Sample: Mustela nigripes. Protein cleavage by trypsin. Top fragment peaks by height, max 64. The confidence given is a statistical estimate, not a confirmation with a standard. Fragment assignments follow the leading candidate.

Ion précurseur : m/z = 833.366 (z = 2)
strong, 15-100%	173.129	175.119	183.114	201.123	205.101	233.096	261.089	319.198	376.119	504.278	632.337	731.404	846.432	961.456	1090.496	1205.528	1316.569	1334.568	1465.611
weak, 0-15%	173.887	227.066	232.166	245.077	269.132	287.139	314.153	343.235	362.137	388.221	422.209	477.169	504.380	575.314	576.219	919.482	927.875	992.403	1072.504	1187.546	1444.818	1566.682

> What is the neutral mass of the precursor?
First m/z − 1.00728, then × 2: 1664.717 Da.

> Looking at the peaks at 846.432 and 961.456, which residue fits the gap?
It works out to 115.024, which fits aspartate (D) (residue mass 115.027).

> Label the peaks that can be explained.
175.119 = y1, 504.278 = y4, 575.314 = y5, 632.337 = y6, 731.404 = y7, 846.432 = y8, 961.456 = y9, 1090.496 = y10, 1205.528 = y11, 1334.568 = y12, 1465.611 = y13, 201.123 = b2, 1316.569 = y12-18, 183.114 = b2-18, 314.153 = b3-18, 173.129 = a2, 205.101 = int TM-28, 227.066 = int ED-18, 233.096 = int TM, 245.077 = int ED, 261.089 = int ME, 362.137 = int TME, 376.119 = int MED

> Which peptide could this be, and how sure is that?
{"VTMEDEDDVGATVER": "secure, 99%"}

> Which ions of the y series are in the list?
y1, y4, y5, y6, y7, y8, y9, y10, y11, y12 and y13.

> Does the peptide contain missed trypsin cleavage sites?
Zero.

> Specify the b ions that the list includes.
b2.

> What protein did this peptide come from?
Chromosome 1 open reading frame 56 (C1orf56, M3XYE9, Mustela putorius), residues 60 to 74 (not unique: other genes encoding it, 1).